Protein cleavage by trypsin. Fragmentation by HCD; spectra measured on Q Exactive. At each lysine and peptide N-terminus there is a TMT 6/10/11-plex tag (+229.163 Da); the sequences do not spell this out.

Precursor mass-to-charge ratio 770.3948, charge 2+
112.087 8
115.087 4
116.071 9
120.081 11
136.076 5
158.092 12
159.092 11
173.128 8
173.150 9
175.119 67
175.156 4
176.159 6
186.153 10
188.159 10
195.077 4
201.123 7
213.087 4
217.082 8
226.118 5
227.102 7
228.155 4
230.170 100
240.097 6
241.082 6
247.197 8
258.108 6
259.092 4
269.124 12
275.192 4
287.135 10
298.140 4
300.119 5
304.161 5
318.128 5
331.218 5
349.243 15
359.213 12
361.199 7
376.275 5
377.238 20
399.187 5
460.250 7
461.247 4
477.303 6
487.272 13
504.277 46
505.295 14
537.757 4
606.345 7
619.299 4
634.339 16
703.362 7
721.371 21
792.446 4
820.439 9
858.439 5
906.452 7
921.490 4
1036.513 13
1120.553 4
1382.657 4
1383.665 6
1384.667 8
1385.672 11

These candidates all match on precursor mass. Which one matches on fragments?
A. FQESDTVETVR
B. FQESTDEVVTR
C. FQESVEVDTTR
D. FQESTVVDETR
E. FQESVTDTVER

(E)

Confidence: very strong, 99%
Peak labels: imm(R-NH3) 112.087; imm(F) 120.081; y1-NH3 158.092; VT-CO internal 173.128; y1 175.119; VT internal 201.123; ES internal 217.082; tag ion 230.170; QE-H2O internal 240.097; QE internal 258.108; y2-NH3 287.135; TDT-H2O internal 300.119; y2 304.161; TDT internal 318.128; a1 349.243; b1 377.238; a2 477.303; y4 504.277; b2 505.295; a3 606.345; y5 619.299; b3 634.339; b4-H2O 703.362; b4 721.371; a5 792.446; b5 820.439; y8 906.452; b6 921.490; b7 1036.513